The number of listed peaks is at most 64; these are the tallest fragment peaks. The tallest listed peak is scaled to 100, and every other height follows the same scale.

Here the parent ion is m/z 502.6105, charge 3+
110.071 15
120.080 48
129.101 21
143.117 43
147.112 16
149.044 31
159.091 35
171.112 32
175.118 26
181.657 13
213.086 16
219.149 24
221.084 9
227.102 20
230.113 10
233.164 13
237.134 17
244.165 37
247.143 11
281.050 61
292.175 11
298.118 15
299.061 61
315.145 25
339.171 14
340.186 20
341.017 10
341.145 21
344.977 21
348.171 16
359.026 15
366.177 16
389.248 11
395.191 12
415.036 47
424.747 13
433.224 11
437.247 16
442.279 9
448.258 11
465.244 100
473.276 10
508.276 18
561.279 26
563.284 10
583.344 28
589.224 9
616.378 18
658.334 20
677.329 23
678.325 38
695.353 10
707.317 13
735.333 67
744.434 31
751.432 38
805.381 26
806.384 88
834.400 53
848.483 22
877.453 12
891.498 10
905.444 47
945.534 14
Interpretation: VFWQPPPAPEIPK
Probability correct: 99%
Mods: none; Molecular formula: C75H108N16O17; Theoretical neutral mass: 1504.8078 Da; Mass error: +1.2 ppm; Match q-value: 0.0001; Protein: Uncharacterized PPE family protein PPE33 (PPE33, P9WI03); Taxon: Mycobacterium tuberculosis; Precursor neutral mass: 1504.810 Da; Stretches of unproven order: V1-F2, P7-A8, P9-I11
Ion assignments:
120.080 immonium F
129.101 y1-H2O
147.112 y1
159.091 immonium W
219.149 a2
244.165 y2
247.143 b2
292.175 y5++
340.186 internal PEI
395.191 internal PAPE
424.747 y8++
433.224 b3
473.276 y9++
508.276 internal PAPEI
561.279 b4
583.344 y5
658.334 b5
695.353 y12-NH3++
751.432 y7
848.483 y8
945.534 y9

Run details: The sample analysed here came from Mycobacterium tuberculosis H37Rv. Digest: trypsin. Data were collected on Orbitrap Eclipse.